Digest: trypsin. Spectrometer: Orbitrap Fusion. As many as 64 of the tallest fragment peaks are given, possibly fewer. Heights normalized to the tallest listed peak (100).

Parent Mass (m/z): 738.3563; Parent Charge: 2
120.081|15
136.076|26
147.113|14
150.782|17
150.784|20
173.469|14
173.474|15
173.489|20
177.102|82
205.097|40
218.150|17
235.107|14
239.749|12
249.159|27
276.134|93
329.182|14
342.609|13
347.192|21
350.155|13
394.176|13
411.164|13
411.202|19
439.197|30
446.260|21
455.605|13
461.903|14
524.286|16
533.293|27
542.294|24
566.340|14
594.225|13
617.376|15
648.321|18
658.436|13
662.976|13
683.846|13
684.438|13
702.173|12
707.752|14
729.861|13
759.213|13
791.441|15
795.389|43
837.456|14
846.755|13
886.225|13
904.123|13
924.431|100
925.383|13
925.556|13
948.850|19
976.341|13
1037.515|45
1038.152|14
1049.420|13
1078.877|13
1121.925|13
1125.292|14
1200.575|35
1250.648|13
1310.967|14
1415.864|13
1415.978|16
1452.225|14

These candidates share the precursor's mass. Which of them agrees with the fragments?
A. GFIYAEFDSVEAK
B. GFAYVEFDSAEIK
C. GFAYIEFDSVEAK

(C)
Count of matched b and y ions: 9 for A, 6 for B and 13 for C.

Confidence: 99%
Identified fragments: immonium F 120.081 | immonium Y 136.076 | y1 147.113 | a2 177.102 | b2 205.097 | y2 218.150 | internal-AY 235.107 | b3 276.134 | y3-H2O 329.182 | y3 347.192 | a4 411.202 | b4 439.197 | y4 446.260 | y5 533.293 | y6 648.321 | y7 795.389 | y8 924.431 | y9 1037.515 | y10 1200.575